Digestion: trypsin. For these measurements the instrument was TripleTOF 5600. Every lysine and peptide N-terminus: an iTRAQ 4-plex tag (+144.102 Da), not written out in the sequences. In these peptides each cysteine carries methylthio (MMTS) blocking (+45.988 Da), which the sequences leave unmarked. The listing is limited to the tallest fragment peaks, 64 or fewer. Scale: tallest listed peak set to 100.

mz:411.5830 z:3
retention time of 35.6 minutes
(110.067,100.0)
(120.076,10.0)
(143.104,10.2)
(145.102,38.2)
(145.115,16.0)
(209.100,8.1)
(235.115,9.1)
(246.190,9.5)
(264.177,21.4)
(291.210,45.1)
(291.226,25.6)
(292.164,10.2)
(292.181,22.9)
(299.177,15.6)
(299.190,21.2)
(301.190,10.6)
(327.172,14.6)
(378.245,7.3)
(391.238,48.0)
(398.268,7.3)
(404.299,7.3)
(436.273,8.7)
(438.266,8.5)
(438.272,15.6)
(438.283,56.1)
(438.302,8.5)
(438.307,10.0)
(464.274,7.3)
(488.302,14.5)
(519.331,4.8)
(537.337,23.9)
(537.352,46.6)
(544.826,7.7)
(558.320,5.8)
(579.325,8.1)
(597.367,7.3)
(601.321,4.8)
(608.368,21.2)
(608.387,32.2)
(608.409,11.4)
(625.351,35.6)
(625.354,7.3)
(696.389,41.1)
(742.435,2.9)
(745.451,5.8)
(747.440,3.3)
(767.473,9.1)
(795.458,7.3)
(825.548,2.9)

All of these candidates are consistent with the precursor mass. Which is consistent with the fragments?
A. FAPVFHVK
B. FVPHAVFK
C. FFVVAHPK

The answer is B. Matched ions (b and y): 3 for A, 10 for B and 2 for C.

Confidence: near certain, 99%
Marked peaks: y2 = 438.283; y3 = 537.352; y1 = 291.210; b5 = 696.389; y4 = 608.387; b1 = 292.181; b3 = 488.302; a6 = 767.473; b4 = 625.354; b6 = 795.458; y5 = 745.451